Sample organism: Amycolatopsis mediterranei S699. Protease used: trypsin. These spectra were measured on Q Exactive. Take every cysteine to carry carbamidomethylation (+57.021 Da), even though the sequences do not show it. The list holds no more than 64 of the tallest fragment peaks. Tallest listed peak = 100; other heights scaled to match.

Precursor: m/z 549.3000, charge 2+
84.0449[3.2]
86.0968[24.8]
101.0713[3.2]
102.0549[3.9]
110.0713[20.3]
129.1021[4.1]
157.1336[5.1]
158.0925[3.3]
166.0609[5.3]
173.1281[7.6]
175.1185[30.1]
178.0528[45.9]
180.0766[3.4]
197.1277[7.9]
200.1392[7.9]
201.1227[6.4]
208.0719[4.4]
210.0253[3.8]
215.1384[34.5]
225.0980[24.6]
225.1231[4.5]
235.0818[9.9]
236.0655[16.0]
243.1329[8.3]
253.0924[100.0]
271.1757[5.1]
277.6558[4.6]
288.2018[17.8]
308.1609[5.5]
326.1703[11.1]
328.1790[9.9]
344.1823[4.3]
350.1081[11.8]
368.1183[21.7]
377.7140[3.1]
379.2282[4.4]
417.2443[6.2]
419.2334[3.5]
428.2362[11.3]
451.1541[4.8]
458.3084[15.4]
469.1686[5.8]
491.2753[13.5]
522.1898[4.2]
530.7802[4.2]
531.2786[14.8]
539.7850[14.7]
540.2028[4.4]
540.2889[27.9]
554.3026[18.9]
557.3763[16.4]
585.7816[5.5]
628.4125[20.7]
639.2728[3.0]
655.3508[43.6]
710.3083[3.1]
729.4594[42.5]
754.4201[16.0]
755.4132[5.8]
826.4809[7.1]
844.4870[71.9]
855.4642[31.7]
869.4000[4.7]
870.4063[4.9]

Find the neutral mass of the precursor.
With 1.00728 as the proton mass, (m/z − 1.00728) × 2 = 1096.585 Da.

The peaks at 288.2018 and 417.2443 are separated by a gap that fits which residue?
Delta = 129.0425; match: glutamate (E) (residue mass 129.0426).

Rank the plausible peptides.
ELTVTHEIR (prob. 0.99)

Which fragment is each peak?
ion	m/z
y1+	175.12
y2+	288.20
y3+	417.24
y4+	554.30
y4++	277.66
y5+	655.35
y5++	328.18
y6+	754.42
y6++	377.71
y7+	855.46
y7++	428.24
b2+	243.13
b3+	344.18
y1-NH3+	158.09
y2-NH3+	271.18
y7-H2O++	419.23
b2-H2O+	225.12
b3-H2O+	326.17
a1+	102.05
a2+	215.14
prec-H2O++	540.29
Imm-E-H2O	84.04
Imm-L/I	86.10
Imm-H	110.07
Apparently also in the isolation window: DHDTAVAVLR (2+), giving b2+ 253.09, b3+ 368.12, y4+ 458.31, b4+ 469.17, b5+ 540.20, y5+ 557.38, y6+ 628.41, b6+ 639.27, b7+ 710.31, y7+ 729.46, y8+ 844.49